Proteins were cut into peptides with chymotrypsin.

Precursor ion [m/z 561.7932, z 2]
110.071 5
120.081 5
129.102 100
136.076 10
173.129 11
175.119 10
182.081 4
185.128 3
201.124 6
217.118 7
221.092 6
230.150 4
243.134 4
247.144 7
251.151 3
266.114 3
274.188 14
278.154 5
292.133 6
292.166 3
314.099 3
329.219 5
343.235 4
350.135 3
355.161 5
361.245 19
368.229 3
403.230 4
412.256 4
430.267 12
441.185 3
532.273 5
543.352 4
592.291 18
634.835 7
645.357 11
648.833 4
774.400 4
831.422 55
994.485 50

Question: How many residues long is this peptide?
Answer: 9 residues long.

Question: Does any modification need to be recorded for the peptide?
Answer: The answer is no.

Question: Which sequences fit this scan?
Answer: KYGEIEEVR
Estimated probability: 99%

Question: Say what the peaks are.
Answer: immonium Y at 136.076 | y1 at 175.119 | y2 at 274.188 | b2 at 292.166 | int YGE at 350.135 | y3 at 403.230 | y4 at 532.273 | y5 at 645.357 | y6 at 774.400 | y7 at 831.422 | y8 at 994.485